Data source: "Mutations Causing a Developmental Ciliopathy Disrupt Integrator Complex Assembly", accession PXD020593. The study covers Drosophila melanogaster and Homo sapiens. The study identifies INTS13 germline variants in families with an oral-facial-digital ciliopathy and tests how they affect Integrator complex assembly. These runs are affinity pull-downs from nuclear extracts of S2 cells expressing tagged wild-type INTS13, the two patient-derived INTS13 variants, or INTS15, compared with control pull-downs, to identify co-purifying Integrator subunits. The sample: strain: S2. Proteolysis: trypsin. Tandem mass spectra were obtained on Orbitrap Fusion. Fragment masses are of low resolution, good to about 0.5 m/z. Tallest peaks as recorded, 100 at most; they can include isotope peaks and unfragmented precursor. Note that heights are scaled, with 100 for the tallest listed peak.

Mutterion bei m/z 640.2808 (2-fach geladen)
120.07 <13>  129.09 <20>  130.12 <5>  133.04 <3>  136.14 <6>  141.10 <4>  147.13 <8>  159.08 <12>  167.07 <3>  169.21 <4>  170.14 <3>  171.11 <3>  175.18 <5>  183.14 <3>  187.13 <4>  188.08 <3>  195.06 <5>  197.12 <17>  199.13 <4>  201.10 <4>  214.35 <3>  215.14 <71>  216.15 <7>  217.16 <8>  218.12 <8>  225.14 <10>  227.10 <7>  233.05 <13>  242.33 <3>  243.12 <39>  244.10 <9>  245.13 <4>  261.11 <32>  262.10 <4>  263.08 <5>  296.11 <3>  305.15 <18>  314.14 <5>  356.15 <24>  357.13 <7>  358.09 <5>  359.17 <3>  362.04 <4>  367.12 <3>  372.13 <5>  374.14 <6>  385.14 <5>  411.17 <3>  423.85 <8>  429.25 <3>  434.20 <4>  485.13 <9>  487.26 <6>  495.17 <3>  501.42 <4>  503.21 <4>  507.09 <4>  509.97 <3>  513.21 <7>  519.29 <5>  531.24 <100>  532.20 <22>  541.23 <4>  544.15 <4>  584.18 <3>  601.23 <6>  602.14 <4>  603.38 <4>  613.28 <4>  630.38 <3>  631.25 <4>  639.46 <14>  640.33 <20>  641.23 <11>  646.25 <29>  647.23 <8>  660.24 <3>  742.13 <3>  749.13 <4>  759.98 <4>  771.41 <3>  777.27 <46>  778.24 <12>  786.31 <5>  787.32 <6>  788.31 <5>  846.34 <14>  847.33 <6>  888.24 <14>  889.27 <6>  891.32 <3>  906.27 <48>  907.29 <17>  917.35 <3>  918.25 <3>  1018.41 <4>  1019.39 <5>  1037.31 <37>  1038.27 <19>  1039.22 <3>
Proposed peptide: ELMEMDPESAK
Match confidence: firm, 99%
Mods: none
Elemental formula: C52H86N12O21S2
Monoisotopic mass: 1278.5472 Da
Share of listed intensity explained: 60%
From protein: LD46502p (qkr58E-3, Q95TJ8)
Location: 197-207
Species: Drosophila melanogaster
Precursor neutral mass: 1278.547 Da
Marked peaks:
m/z 129.09: y1-H2O
m/z 147.13: y1
m/z 201.10: y2-NH3
m/z 215.14: a2
m/z 218.12: y2
m/z 225.14: b2-H2O
m/z 243.12: b2
m/z 305.15: y3
m/z 356.15: b3-H2O
m/z 374.14: b3
m/z 434.20: y4
m/z 485.13: b4-H2O
m/z 503.21: b4
m/z 513.21: y5-H2O
m/z 531.24: y5
m/z 532.20: y5 isotope
m/z 646.25: y6
m/z 647.23: y6 isotope
m/z 777.27: y7
m/z 778.24: y7 isotope
m/z 846.34: b7
m/z 847.33: b7 isotope
m/z 888.24: y8-H2O
m/z 906.27: y8
m/z 907.29: y8 isotope
m/z 1019.39: y9-H2O
m/z 1037.31: y9
m/z 1038.27: y9 isotope